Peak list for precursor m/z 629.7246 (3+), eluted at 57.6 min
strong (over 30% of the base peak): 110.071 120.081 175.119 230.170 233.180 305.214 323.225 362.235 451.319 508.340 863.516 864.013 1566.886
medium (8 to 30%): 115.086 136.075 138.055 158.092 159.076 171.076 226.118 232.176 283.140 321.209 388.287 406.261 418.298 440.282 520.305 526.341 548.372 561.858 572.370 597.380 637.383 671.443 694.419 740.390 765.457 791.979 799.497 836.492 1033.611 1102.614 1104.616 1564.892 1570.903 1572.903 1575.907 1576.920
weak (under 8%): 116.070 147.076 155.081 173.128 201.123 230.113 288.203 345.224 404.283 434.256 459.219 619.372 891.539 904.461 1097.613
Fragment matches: whole tag (305.214), b1 (406.261), y1 (451.319), y2 (508.340), b2 (520.305), b4^2 (526.341), b5^2 (561.858), b6^2 (597.380), b3 (619.372), y3 (694.419), y4 (765.457), y5 (836.492)
Putative peptide: [+304.2071]-TNVK[+304.2071]AAWGK[+304.2071]
Estimated probability: 0.99
Chemical formula: C68[13C]21H146N16[15N]6O21
Monoisotopic mass: 1886.1560 Da
Precursor error: -2.1 ppm
Explained intensity: 23%
Cleavages seen: 8 of 8
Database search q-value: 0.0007
Protein match: Hemoglobin subunit alpha (HBA1, P69905)
Location: 9-17
Organism: Homo sapiens
Observed mass: 1886.152 Da
Order not fixed by the main ion series: none

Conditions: Derived from Homo sapiens. The peptides come from proteins digested with trypsin. Spectra from Orbitrap Exploris 480, fragmentation method HCD.